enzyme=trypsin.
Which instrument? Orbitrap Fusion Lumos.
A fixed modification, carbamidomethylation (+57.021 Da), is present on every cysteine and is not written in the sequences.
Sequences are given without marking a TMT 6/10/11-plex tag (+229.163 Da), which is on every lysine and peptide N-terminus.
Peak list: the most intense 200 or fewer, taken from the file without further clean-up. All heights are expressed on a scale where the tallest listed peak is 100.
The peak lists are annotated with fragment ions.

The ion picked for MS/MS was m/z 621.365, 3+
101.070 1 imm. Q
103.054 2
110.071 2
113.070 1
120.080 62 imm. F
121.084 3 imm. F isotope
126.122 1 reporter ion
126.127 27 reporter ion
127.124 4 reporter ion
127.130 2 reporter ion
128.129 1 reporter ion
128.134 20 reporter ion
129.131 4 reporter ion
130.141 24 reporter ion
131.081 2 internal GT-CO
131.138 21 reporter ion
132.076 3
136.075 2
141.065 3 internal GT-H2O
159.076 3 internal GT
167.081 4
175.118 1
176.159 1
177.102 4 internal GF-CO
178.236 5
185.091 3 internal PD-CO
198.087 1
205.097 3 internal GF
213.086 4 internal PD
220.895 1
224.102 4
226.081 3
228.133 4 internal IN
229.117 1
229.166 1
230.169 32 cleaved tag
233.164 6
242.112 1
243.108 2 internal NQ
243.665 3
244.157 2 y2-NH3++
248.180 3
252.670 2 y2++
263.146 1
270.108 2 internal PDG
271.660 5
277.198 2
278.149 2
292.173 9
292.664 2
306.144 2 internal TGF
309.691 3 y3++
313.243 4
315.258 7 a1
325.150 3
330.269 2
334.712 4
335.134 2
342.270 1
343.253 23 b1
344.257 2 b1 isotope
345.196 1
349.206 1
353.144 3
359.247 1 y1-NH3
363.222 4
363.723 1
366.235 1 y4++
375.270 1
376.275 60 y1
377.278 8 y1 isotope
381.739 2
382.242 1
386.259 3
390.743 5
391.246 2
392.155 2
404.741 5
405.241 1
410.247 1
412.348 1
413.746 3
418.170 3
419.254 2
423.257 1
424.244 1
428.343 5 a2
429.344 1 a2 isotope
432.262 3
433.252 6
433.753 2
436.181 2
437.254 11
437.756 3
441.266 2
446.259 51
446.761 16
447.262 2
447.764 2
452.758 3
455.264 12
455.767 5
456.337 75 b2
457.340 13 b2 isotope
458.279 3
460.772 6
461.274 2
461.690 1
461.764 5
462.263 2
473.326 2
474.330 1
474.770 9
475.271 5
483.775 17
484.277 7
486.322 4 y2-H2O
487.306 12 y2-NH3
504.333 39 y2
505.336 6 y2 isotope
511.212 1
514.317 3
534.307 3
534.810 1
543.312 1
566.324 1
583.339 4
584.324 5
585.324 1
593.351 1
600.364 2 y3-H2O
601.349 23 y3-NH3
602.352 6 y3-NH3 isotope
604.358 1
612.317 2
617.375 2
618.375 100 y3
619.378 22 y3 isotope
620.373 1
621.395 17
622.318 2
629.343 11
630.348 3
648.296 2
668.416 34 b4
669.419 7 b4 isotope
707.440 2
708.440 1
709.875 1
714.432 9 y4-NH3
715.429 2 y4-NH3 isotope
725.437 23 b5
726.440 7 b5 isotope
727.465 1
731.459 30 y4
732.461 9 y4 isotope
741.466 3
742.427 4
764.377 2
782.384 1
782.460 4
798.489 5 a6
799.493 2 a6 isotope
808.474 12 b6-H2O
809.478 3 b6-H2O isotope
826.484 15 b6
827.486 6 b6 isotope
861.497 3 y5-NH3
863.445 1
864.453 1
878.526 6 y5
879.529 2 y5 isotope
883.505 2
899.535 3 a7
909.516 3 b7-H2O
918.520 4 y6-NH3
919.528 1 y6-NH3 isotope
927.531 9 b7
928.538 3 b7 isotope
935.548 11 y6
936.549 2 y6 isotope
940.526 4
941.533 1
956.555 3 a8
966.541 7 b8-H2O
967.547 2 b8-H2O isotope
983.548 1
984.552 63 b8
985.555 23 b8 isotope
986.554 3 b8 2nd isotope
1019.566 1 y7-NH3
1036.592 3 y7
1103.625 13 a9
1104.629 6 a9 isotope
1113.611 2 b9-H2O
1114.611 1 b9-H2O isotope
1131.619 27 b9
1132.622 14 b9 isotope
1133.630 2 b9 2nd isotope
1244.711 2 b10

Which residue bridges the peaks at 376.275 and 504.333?
The interval measures 128.058 and matches glutamine (Q), residue mass 128.059.

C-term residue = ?
It is lysine (K).

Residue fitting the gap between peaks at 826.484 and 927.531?
Observed 101.047, residue mass 101.048, matched to threonine (T).

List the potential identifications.
1. LLPDGTTGFINQK, probability 99%

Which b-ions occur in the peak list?
b1, b2, b4, b5, b6, b7, b8, b9 and b10.

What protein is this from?
Glucosylceramidase beta 3 (gene/pseudogene) (GBA3, A0ABI7ZG03), residues 83 to 95.

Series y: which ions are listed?
y1, y2, y3, y4, y5, y6 and y7.

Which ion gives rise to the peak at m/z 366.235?
m/z 366.235 is due to y4++, that is, the last 4 residues (INQK), charge 2+.